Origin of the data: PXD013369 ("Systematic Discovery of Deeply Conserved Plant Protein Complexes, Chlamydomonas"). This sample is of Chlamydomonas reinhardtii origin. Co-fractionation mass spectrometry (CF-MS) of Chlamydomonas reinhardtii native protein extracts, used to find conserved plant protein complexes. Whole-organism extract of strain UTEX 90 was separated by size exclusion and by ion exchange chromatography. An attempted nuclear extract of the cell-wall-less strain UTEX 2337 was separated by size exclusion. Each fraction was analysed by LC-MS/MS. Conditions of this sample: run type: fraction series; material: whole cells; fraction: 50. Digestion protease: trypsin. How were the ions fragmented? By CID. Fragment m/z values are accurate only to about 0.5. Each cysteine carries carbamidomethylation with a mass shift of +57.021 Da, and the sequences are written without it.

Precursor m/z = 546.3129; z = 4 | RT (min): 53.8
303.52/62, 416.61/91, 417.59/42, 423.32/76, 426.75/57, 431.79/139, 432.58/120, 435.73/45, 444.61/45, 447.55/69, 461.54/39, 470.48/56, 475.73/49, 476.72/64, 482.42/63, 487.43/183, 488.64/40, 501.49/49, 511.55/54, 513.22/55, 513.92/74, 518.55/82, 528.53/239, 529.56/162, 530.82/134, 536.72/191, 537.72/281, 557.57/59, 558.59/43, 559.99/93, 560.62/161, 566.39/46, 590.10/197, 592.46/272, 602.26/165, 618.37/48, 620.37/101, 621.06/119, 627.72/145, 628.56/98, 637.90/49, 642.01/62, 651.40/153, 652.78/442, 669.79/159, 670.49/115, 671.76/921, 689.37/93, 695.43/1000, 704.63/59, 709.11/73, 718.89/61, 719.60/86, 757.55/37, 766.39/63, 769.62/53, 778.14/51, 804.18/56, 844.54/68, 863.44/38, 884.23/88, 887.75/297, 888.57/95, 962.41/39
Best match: not identified